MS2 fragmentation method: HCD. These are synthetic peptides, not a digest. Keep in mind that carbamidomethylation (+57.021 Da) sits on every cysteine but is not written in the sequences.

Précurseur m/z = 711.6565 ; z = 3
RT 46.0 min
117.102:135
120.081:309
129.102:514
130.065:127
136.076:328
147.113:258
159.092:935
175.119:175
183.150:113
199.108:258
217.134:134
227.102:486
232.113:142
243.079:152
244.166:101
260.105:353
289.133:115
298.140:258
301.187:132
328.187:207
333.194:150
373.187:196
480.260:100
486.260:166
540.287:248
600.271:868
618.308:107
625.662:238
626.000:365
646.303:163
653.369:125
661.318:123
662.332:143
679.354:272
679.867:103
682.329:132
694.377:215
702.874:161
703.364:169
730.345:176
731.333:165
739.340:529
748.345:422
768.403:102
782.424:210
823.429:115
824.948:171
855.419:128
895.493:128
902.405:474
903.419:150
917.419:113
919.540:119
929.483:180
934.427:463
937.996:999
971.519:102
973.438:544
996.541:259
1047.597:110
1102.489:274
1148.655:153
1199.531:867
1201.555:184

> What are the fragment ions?
120.081 F immonium; 129.102 y1-H2O; 136.076 Y immonium; 147.113 y1; 159.092 W immonium; 199.108 internal-PE-CO; 227.102 internal-PE; 289.133 b2; 298.140 internal-PEA; 333.194 y2; 373.187 internal-PFQ; 480.260 y3; 600.271 y10(2+); 646.303 internal-PFQSW; 661.318 b5; 682.329 y5; 730.345 b6-H2O; 739.340 y6; 748.345 b6; 902.405 y7; 934.427 b7; 973.438 y8; 1102.489 y9; 1199.531 y10

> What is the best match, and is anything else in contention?
KCPFQSWPEAYGSDFWK
Reliability: high, 99%